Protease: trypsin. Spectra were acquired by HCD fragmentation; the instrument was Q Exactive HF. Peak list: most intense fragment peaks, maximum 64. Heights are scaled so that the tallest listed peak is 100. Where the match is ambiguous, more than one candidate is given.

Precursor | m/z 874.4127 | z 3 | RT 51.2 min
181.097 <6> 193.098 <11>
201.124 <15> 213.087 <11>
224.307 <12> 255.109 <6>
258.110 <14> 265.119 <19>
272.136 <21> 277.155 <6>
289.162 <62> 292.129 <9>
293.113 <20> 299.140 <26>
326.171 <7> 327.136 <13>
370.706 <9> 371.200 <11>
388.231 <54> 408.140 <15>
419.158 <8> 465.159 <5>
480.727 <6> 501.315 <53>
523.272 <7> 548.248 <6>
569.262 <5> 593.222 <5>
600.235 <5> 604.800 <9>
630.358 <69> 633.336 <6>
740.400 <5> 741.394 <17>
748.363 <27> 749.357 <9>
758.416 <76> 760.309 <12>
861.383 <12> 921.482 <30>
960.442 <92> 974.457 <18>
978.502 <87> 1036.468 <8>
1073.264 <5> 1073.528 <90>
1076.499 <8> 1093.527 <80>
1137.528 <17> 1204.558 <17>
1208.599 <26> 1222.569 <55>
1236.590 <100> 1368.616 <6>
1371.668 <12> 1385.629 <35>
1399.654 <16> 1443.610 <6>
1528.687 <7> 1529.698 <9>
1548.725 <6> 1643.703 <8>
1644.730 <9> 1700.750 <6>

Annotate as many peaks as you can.
- y2, 289.162
- y3, 388.231
- y4, 501.315
- y5, 630.358
- y6, 758.416
- y7, 921.482
- y8, 978.502
- y9, 1093.527
- y10, 1222.569
- y11, 1385.629
- y18++, 1137.528
- b2, 201.124
- b5, 633.336
- b6, 748.363
- b8, 960.442
- b8++, 480.727
- b9, 1073.528
- b10, 1236.590
- b11, 1399.654
- b12, 1528.687
- b14, 1700.750
- y2-NH3, 272.136
- y3-NH3, 371.200
- y6-H2O, 740.400
- y6-NH3, 741.394
- y6-H2O++, 370.706
- y9-NH3, 1076.499
- y10-H2O, 1204.558
- y11-NH3, 1368.616
- a10, 1208.599
- a11, 1371.668
- int DP, 213.087
- int QE, 258.110
- int YE-CO, 265.119
- int LY, 277.155
- int YQ, 292.129
- int YE, 293.113
- int YY-CO, 299.140
- int PDL, 326.171
- int YY, 327.136
- int YED, 408.140
- int YEDG, 465.159
- int FERD, 548.248
- int LYYE, 569.262
- b12 isotope, 1529.698

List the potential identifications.
VTFERDPDLYYEDGYQELVNR
Estimated confidence: confident

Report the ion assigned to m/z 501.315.
For m/z 501.315, the assignment is y4: the last 4 residues (LVNR), charge 1+.

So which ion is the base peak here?
m/z 1236.590 is due to b10, that is, the first 10 residues (VTFERDPDLY), charge 1+.

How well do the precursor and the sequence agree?
Computed m/z 874.4100, giving +3.1 ppm error.